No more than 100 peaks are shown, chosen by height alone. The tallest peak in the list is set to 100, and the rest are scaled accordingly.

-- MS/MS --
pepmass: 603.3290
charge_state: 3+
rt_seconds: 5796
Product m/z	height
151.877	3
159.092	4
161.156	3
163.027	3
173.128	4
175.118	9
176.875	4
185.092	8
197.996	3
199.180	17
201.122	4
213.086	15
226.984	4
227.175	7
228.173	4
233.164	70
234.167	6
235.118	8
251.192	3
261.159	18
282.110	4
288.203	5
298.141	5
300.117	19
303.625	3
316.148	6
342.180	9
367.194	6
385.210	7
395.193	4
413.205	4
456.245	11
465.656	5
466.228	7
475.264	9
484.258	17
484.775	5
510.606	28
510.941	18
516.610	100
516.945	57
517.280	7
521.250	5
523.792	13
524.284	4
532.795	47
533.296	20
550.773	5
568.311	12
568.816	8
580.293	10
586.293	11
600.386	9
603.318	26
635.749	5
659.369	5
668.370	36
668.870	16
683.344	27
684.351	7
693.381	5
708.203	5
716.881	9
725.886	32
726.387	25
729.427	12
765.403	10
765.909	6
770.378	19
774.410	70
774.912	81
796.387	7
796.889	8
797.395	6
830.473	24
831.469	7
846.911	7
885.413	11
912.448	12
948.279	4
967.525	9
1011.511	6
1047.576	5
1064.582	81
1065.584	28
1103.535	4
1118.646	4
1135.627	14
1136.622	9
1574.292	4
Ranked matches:
  FLPDSLAPHTEAQLLR	99%
Chemical formula: C82H130N22O24
Calculated mass: 1806.9628 Da
Mass error: +1.3 ppm
Observed mass: 1806.965 Da
Order not shown by the fragments: F1-L2, S5-L6, A12-L14
Assigned peaks:
  175.118 y1 +R
  288.203 y2 +L
  600.386 y5 +AQL
  729.427 y6 +E
  830.473 y7 +T
  967.525 y8 +H
  1064.582 y9 +P
  532.795 y9++
  1135.627 y10 +A
  568.311 y10++
  668.370 y12++ +SL
  725.886 y13++ +D
  484.258 y13+++
  774.410 y14++ +P
  516.610 y14+++
  261.159 b2 +FL
  475.264 y8-H2O++
  523.792 y9-H2O++
  524.284 y9-NH3++
  659.369 y12-H2O++
  716.881 y13-H2O++
  765.403 y14-H2O++
  233.164 a2
  173.128 internal SL-CO
  185.092 internal PD-CO
  199.180 internal LL-CO
  201.122 internal SL
  213.086 internal PD
  227.175 internal LL
  235.118 internal PH
  282.110 internal PDS-H2O
  298.141 internal DSL-H2O
  300.117 internal PDS
  316.148 internal DSL
  413.205 internal LPDS
  234.167 a2 iso1
  516.945 y14+++ iso1
  517.280 y14+++ iso2
  533.296 y9++ iso1
  568.816 y10++ iso1
  668.870 y12++ iso1
  726.387 y13++ iso1
  765.909 y14-H2O++ iso1
  774.912 y14++ iso1
  831.469 y7 iso1
  1065.584 y9 iso1
  1136.622 y10 iso1

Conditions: The sample analysed here came from Arabidopsis thaliana. Digestion of the proteins employed trypsin.